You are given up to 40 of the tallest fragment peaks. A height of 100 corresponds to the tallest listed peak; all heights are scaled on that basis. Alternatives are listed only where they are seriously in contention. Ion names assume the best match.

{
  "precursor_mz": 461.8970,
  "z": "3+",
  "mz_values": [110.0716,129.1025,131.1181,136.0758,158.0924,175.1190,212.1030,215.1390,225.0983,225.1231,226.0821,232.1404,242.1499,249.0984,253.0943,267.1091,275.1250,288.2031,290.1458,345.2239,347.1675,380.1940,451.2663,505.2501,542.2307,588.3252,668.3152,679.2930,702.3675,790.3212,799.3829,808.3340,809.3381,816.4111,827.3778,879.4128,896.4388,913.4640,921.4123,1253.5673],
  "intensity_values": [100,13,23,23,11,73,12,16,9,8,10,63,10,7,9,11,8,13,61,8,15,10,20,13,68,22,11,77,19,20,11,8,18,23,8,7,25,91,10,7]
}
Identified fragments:
| m/z | ion |
|---|---|
| 110.0716 | imm H |
| 136.0758 | imm Y |
| 158.0924 | y1-NH3 |
| 175.1190 | y1 |
| 212.1030 | PN internal |
| 225.1231 | b2-NH3 |
| 242.1499 | b2 |
| 288.2031 | y2 |
| 451.2663 | y3 |
| 588.3252 | y4 |
| 702.3675 | y5 |
| 799.3829 | y6-NH3 |
| 816.4111 | y6 |
| 896.4388 | y7-NH3 |
| 913.4640 | y7 |
| 1253.5673 | y10-NH3 |
Best match: IQNDPNNHYLR - 99%
Chemical formula: C59H90N20O19
Monoisotopic mass: 1382.6691 Da
Precursor error: +0.0 ppm
Share of listed intensity explained: 48%
Bond coverage: 8 of 10
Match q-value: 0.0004
Observed mass: 1382.669 Da

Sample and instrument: The study covers Spodoptera frugiperda and Trichoplusia ni. Sample conditions: strain: Sf21; material: cells; extract: tryptic peptides, high pH reversed-phase prefractionated; method: MaxQuant Andromeda peak list, HCD FTMS. Proteolysis: trypsin. Peaks come from MaxQuant's processed lists, in which most multiply charged fragments are given as 1+.